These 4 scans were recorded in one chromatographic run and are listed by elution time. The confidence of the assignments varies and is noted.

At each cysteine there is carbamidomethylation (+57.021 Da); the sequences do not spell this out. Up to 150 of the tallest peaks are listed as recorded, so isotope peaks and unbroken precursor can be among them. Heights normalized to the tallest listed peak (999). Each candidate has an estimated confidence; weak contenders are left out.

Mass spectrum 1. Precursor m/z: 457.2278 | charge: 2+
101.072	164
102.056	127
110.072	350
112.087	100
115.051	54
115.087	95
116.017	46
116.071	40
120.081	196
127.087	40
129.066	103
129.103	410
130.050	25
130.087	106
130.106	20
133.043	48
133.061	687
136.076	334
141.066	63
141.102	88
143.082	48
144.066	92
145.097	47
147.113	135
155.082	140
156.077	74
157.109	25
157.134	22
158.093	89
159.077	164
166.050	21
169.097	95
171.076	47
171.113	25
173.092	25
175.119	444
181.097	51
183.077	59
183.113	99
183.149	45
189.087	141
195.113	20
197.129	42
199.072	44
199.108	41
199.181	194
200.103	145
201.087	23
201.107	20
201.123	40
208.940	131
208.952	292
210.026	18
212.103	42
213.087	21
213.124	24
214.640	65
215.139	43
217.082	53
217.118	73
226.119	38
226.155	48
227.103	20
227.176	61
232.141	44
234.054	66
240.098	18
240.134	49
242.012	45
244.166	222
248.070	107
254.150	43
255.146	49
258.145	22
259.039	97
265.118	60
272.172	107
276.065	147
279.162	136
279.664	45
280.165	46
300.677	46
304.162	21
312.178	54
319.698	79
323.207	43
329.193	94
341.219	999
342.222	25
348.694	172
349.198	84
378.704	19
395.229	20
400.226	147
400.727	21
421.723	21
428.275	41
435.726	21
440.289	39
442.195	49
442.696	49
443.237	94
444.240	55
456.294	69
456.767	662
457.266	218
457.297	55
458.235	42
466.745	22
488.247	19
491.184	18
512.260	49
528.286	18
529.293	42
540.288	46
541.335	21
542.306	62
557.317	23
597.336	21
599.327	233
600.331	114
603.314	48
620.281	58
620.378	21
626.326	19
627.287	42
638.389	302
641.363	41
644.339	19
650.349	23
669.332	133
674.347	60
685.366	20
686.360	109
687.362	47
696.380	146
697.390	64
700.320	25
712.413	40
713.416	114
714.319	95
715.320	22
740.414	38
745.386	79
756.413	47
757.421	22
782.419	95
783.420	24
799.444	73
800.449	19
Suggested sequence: DCPTVPPK
Confidence: fairly confident, 85%
Close rivals: something unlisted (doubtful, 15%)
PTMs: only the fixed ones | Order not shown by the fragments: D1-C2
Peak annotations:
y3 341.219
y1-18 129.103
y6 638.389
y2 244.166
b2 276.065
y1 147.113
a2 248.070
y1-17 130.087
y6^2 319.698
y2-18 226.155
immonium C(cam) 133.043
y3-18 323.207
y4 440.289
y3 isotope 342.222
y6-18 620.378
y5 541.335
y1-18 isotope 130.106

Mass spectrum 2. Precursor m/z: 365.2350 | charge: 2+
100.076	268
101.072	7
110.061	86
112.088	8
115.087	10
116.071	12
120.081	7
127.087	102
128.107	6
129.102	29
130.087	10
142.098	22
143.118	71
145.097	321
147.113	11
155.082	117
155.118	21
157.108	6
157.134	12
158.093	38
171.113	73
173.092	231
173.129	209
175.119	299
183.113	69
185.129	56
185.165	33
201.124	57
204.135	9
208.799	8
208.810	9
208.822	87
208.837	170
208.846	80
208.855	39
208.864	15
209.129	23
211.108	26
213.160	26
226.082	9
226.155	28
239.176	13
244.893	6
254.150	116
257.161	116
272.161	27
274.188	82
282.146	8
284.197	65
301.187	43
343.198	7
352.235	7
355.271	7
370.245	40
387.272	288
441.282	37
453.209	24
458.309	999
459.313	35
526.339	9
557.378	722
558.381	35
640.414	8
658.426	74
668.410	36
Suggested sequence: ATVAVLR
Confidence: leaning, 80%
Close rivals: ATVALVR (doubtful, 5%)
Two adjacent residues could be the other way round.
Peak annotations (best match):
y4 458.309
y5 557.378
a2 145.097
y1 175.119
y3 387.272
b2 173.092
internal TV-28 173.129
b2-18 155.082
b3-18 254.150
y6 658.426
internal VA 171.113
internal VA-28 143.118
internal TV-18 183.113
internal AVL 284.197
internal TV 201.124
y3-17 370.245
y1-17 158.093
y4-17 441.282
y5 isotope 558.381
y4 isotope 459.313
internal VL-28 185.165
b3 272.161
internal VL 213.160
y6-18 640.414
immonium R-17 112.088
b4 343.198
y1-18 157.108

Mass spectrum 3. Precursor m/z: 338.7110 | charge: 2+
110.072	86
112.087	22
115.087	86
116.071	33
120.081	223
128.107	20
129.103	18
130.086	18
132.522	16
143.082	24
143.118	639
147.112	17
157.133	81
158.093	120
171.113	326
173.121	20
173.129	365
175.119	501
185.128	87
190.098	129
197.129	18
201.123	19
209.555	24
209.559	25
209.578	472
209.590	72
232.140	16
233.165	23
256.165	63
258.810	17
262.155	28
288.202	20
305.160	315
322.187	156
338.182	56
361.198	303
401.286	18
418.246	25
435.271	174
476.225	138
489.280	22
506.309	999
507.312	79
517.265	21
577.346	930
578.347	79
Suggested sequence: no confident match

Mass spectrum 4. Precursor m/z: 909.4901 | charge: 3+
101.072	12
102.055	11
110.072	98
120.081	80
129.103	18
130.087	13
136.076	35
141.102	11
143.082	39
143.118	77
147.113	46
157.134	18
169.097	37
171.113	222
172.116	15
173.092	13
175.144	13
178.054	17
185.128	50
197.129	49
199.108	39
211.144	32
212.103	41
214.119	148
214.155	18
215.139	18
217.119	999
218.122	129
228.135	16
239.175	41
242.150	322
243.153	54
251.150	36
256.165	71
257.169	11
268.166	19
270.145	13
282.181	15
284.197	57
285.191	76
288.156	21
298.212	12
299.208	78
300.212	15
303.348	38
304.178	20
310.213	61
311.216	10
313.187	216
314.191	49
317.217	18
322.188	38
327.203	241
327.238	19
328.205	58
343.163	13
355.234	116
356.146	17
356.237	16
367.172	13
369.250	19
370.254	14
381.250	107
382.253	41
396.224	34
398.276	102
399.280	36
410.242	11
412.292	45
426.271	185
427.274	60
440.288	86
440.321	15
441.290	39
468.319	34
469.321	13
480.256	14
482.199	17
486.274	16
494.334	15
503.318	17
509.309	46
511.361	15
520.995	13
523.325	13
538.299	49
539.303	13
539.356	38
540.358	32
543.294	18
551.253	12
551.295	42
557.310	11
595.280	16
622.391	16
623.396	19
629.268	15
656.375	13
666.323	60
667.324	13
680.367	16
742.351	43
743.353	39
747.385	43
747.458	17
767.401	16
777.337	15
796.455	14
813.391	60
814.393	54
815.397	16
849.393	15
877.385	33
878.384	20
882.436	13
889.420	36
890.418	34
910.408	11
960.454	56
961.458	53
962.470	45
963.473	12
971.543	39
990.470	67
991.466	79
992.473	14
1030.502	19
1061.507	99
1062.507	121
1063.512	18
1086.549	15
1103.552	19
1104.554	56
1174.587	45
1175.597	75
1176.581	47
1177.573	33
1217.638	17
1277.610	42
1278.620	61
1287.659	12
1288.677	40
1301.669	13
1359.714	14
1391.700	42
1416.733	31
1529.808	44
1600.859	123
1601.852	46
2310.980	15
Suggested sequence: none found

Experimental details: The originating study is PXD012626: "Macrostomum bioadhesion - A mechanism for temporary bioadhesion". Sample from Macrostomum lignano. Footprint, tail tissue or PNA pull-down proteins reduced (DTT), alkylated (iodoacetamide), digested with trypsin, chymotrypsin, V8, LysC or LysN, ZipTip C18 cleanup; nano-HPLC C18 column coupled to Q Exactive. The sample: strain: DV1; material: tail tissue; extract: deglycosylated. Digestion: trypsin. How were the spectra acquired? On Q Exactive, using HCD.